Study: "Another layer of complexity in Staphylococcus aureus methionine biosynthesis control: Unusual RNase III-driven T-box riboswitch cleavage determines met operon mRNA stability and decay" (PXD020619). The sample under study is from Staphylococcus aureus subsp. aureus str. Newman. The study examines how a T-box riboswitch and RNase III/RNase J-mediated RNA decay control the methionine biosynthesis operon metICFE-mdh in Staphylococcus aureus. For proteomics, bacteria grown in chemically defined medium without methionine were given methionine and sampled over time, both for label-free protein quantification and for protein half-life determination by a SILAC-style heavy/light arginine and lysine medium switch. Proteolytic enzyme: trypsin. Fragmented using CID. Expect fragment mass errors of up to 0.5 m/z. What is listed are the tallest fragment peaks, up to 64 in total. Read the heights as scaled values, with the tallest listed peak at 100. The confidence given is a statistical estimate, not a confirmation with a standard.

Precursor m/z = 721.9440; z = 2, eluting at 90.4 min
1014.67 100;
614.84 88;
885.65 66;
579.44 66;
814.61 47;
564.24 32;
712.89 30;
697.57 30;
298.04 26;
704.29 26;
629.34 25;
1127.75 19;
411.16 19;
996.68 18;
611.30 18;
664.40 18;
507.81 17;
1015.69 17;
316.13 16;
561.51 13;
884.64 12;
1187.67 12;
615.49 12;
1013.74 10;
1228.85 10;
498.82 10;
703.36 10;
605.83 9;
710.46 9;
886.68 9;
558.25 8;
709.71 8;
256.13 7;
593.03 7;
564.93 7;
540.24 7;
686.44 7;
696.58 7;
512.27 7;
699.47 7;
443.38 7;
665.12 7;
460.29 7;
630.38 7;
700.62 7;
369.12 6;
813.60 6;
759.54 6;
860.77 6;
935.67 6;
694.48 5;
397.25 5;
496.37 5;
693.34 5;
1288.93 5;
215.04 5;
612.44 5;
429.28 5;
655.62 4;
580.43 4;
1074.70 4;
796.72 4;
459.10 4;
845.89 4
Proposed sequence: DVTIEAVK(+8.01)PLLTK(+8.01)
Confidence: secure
Also possible: -
Formula: C53[13C]12H115N11[15N]4O20
Calculated monoisotopic mass: 1441.8727 Da
Intensity explained: 77%
Backbone bonds with an ion: 9 of 12
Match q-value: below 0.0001
Organism: Staphylococcus aureus
Measured neutral mass: 1441.873 Da
Residues the ladder does not order: V7-K8, P9-L10, T12-K13
Peak annotations:
mz,ion
256.13,y2
579.44,y5
814.61,y7
885.65,y8
443.38,y8²⁺
1014.67,y9
507.81,y9²⁺
1127.75,y10
564.24,y10²⁺
1228.85,y11
614.84,y11²⁺
664.40,y12²⁺
215.04,b2
316.13,b3
429.28,b4
558.25,b5
629.34,b6
1074.70,b10
1187.67,b11
697.57,y6-H2O
796.72,y7-H2O
996.68,y9-H2O
498.82,y9-H2O²⁺
298.04,b3-H2O
411.16,b4-H2O
540.24,b5-H2O
611.30,b6-H2O
710.46,b7-H2O
712.89,precursor-H2O²⁺
580.43,y5 iso1
612.44,b6-H2O iso1
630.38,b6 iso1
886.68,y8 iso1
1015.69,y9 iso1